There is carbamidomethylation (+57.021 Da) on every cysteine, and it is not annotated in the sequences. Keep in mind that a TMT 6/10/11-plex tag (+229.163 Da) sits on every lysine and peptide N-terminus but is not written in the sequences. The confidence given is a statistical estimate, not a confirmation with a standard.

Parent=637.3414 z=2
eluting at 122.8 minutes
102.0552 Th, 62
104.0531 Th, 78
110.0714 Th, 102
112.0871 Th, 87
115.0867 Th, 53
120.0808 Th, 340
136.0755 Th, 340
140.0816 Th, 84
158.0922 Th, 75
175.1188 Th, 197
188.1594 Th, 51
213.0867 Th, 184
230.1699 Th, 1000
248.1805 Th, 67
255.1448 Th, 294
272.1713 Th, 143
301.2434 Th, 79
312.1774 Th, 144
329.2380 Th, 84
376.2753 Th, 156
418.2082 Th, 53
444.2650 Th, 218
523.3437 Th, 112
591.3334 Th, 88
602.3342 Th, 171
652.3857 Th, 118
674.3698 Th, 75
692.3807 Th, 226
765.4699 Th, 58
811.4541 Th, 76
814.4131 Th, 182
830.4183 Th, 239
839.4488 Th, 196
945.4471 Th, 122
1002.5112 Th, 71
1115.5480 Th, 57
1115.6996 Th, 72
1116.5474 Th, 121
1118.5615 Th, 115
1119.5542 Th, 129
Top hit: VDFTFYPR, 0.99
PTMs: only the fixed ones
Theoretical neutral mass: 1272.6706 Da
Mass error: -1.8 ppm
Bonds covered: 7 of 7
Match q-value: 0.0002
Protein match: 5'-nucleotidase domain containing 2 (Nt5dc2, A0A2I3BR81)
Organism: Mus musculus
Neutral mass: 1272.668 Da
Order not fixed by the main ion series: none
Peak annotations:
- imm R-NH3, 112.0871
- imm F, 120.0808
- imm Y, 136.0755
- y1-NH3, 158.0922
- y1, 175.1188
- cleaved tag, 230.1699
- y2-NH3, 255.1448
- y2, 272.1713
- a1, 301.2434
- b1, 329.2380
- y3-NH3, 418.2082
- b2, 444.2650
- b3, 591.3334
- b4-H2O, 674.3698
- b4, 692.3807
- a5, 811.4541
- y6, 830.4183
- b5, 839.4488
- y7, 945.4471
- b6, 1002.5112

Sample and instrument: organism=Mus musculus. Experimental condition: material: primary lung fibroblasts; tmt channels: control, hypoosmotic, hyperosmotic, low temperature, high temperature (duplicates) mixed in one run. Protein cleavage by trypsin. How were the spectra acquired? On Q Exactive, using HCD.